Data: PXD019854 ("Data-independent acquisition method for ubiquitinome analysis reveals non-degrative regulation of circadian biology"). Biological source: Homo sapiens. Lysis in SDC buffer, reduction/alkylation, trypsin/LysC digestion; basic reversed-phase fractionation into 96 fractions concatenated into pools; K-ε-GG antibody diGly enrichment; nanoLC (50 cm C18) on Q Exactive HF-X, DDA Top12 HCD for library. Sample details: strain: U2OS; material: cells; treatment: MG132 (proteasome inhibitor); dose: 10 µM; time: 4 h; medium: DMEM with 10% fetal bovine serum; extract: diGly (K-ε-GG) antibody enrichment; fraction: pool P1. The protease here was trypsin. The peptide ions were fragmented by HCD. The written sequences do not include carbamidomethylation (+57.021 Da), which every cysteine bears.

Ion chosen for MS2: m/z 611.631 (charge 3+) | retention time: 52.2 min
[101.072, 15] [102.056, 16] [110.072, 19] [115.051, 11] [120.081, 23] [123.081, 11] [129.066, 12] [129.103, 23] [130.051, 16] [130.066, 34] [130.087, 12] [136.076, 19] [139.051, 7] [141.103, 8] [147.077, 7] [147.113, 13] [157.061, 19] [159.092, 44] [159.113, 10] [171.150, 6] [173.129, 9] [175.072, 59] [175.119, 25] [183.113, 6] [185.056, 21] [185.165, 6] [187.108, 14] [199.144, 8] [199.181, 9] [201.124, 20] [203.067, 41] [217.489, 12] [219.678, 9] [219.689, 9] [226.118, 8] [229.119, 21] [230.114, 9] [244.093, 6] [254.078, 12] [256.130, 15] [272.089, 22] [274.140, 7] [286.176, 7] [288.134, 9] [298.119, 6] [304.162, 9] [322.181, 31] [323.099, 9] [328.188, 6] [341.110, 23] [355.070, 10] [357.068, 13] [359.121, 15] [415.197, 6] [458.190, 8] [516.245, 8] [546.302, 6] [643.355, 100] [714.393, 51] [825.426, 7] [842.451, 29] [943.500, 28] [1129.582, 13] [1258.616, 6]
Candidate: DSSSVVEWTQAPK[+114.0429]ER - secure, 99%
Mods: a diglycine remnant of ubiquitin on K13
Calculated monoisotopic mass: 1831.8701 Da
Share of listed intensity explained: 65%
Backbone bonds with an ion: 10 of 14
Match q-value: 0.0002
Species: Homo sapiens
Fragment matches:
[101.072, 15] [imm(Q)] [102.056, 16] [imm(E)] [110.072, 19] [unknown] [115.051, 11] [unknown] [120.081, 23] [unknown] [123.081, 11] [unknown] [129.066, 12] [unknown] [129.103, 23] [unknown] [130.051, 16] [unknown] [130.066, 34] [unknown] [130.087, 12] [unknown] [136.076, 19] [unknown] [139.051, 7] [unknown] [141.103, 8] [unknown] [147.077, 7] [unknown] [147.113, 13] [unknown] [157.061, 19] [unknown] [159.092, 44] [imm(W)] [159.113, 10] [int(SV-CO)] [171.150, 6] [int(VV-CO)] [173.129, 9] [unknown] [175.072, 59] [a2] [175.119, 25] [y1] [183.113, 6] [unknown] [185.056, 21] [b2-H2O] [185.165, 6] [unknown] [187.108, 14] [int(SV)] [199.144, 8] [int(VV)] [199.181, 9] [unknown] [201.124, 20] [int(VE-CO)] [203.067, 41] [b2] [217.489, 12] [unknown] [219.678, 9] [unknown] [219.689, 9] [unknown] [226.118, 8] [unknown] [229.119, 21] [int(VE)] [230.114, 9] [int(TQ)] [244.093, 6] [unknown] [254.078, 12] [unknown] [256.130, 15] [int(SSV-H2O)] [272.089, 22] [b3-H2O] [274.140, 7] [int(SSV)] [286.176, 7] [int(SVV)] [288.134, 9] [int(WT)] [298.119, 6] [unknown] [304.162, 9] [y2] [322.181, 31] [y4²⁺] [323.099, 9] [unknown] [328.188, 6] [int(VVE)] [341.110, 23] [unknown] [355.070, 10] [unknown] [357.068, 13] [unknown] [359.121, 15] [b4-H2O] [415.197, 6] [int(VEW)] [458.190, 8] [b5-H2O] [516.245, 8] [int(VEWT)] [546.302, 6] [y3] [643.355, 100] [y4] [714.393, 51] [y5] [825.426, 7] [y6-NH3] [842.451, 29] [y6] [943.500, 28] [y7] [1129.582, 13] [y8] [1258.616, 6] [y9]